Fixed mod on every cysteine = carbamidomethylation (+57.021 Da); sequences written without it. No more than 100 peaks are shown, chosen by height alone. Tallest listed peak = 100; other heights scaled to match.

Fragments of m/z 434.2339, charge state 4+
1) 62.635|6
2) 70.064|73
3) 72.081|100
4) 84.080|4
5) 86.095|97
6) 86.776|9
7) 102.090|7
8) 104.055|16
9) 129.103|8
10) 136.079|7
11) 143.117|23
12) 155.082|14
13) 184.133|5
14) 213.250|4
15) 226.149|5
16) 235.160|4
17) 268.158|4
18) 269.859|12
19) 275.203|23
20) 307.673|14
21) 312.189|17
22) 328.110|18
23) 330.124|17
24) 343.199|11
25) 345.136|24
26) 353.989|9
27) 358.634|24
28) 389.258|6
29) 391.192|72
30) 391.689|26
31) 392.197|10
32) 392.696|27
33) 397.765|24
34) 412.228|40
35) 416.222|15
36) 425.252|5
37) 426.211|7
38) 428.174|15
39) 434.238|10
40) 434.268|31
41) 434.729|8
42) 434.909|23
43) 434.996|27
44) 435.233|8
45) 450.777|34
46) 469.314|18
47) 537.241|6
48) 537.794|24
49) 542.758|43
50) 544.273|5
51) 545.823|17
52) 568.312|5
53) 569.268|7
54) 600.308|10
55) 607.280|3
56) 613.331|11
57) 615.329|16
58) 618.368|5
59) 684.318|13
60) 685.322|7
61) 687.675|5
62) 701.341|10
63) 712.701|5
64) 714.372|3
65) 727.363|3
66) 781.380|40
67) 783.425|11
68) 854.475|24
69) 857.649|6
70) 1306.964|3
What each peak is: 684.318 is y6, 781.380 is y7 +P, 391.192 is y7^2+, 613.331 is b5, 783.425 is b7 +VA, 854.475 is b8 +A, 129.103 is y1-H2O, 328.110 is internal-PDD, 330.124 is internal-DDV, 70.064 is immonium P, 72.081 is immonium V, 84.080 is immonium K-NH3, 86.095 is immonium L/I, 391.689 is y7^2+ iso1, 685.322 is y6 iso1
Proposed peptide: LLRDDVAAVPDDVHAK (good, 90%)
Precursor error: -2.5 ppm; Intensity explained: 42%; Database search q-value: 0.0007; Protein match: Heat shock protein beta-9 (HSPB9, A0A9L0TKD9); Observed mass: 1732.906 Da; Stretches of unproven order: L1-D5, V6-A7, D11-K16

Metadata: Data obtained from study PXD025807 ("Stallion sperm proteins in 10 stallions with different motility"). Biological source: Equus caballus. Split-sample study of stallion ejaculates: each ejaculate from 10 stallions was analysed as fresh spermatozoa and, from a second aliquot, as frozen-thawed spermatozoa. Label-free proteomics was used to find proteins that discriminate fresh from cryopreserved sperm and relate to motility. Sample conditions: material: spermatozoa; method: reversed-phase UHPLC, positive ESI, Q-TOF, auto MS/MS, label-free. Enzyme used for proteolysis: trypsin. MS2 fragmentation method: CID.